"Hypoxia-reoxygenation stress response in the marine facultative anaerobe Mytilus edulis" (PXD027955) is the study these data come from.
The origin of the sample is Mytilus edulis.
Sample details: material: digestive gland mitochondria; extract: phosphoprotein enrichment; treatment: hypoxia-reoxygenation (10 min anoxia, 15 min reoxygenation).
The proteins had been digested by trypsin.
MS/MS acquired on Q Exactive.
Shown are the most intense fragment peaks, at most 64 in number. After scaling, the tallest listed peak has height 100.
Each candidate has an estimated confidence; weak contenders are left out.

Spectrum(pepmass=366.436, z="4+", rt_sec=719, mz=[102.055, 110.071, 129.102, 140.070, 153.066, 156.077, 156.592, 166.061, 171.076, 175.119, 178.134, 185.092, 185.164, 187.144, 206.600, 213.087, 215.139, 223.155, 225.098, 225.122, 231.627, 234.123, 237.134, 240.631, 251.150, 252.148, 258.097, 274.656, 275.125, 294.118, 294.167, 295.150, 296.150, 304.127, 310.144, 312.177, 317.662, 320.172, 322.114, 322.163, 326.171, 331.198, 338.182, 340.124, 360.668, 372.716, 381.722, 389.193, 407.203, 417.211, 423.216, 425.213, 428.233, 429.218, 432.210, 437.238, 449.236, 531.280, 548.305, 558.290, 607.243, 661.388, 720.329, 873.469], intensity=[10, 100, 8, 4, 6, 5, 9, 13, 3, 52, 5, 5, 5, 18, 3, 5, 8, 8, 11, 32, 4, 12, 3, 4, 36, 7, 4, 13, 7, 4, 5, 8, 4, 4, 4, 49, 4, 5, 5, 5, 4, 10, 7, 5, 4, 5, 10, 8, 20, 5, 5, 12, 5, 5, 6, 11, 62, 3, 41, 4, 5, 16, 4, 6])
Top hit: LHSSM(ox)ETLVHHR, 0.99
Modified residues: oxidation on M5
Calculated mass: 1461.7147 Da
Matched intensity: 77%
Bond coverage: 9 of 11
Peak labels: 175.119 y1, 312.177 y2, 156.592 y2(2+), 449.236 y3, 225.122 y3(2+), 548.305 y4, 274.656 y4(2+), 661.388 y5, 331.198 y5(2+), 381.722 y6(2+), 251.150 b2, 338.182 b3, 425.213 b4, 294.167 y2-H2O, 295.150 y2-NH3, 432.210 y3-NH3, 531.280 y4-NH3, 372.716 y6-H2O(2+), 873.469 y7-H2O, 437.238 y7-H2O(2+), 320.172 b3-H2O, 407.203 b4-H2O, 223.155 a2, 187.144 internal-TL-CO, 215.139 internal-TL, 225.098 internal-HS, 237.134 internal-VH, 275.125 internal-HH, 102.055 immonium E, 110.071 immonium H